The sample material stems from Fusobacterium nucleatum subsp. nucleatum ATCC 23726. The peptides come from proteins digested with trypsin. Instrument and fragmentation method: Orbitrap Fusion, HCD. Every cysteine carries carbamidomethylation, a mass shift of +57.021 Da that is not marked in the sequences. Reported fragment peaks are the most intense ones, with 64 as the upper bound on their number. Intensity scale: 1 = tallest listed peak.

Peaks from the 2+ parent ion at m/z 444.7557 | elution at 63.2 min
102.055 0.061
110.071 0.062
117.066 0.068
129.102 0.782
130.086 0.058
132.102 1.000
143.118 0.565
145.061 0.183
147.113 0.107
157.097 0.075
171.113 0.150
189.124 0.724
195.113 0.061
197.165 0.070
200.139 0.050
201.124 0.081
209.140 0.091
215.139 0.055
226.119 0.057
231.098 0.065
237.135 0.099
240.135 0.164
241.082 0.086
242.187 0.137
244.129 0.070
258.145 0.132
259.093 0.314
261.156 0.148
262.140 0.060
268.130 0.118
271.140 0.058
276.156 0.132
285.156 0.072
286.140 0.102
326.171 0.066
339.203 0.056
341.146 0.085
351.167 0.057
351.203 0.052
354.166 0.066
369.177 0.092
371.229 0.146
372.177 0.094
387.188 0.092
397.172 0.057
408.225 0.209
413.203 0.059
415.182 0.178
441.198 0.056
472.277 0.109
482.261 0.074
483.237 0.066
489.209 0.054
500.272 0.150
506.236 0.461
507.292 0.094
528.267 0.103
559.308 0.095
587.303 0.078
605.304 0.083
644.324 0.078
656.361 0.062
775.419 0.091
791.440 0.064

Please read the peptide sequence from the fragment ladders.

Given a precursor m/z of 444.7557 and a charge of 2+, the neutral mass equals 887.497 Da.

y series (read from the C-terminus; start 19.018, water plus a proton):
y1 132.102: +113.084 = L/I
y2 189.124: +57.022 = G
y3 276.156: +87.032 = S
y 775.419: +499.263 = a stretch that the mass alone does not identify
The whole peptide (MH+) lies 113.09 above the last y ion, matching L/I

Series: b; read from: N-terminus; start: a proton (1.007):
b2 242.187: +241.180 = perhaps K + L/I (order unknown)
b3 371.229: +129.042 = E
b4 500.272: +129.043 = E

Across the two ladders, b 242.187 to the complement of y 775.419: 128.09 = K
Across the two ladders, b 500.272 to the complement of y 276.156: 113.08 = L/I

Answer: the peptide is IKEEISGL, with calculated mass 887.496 Da. Note that the steps do not separate L from I.

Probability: 0.98
Fragment assignments:
mz,ion
132.102,y1
189.124,y2
276.156,y3
775.419,y7
242.187,b2
371.229,b3
500.272,b4
171.113,y2-H2O
258.145,y3-H2O
482.261,b4-H2O
472.277,a4
354.166,int. EEI-H2O
369.177,int. KEE-H2O
372.177,int. EEI
387.188,int. KEE
102.055,immonium E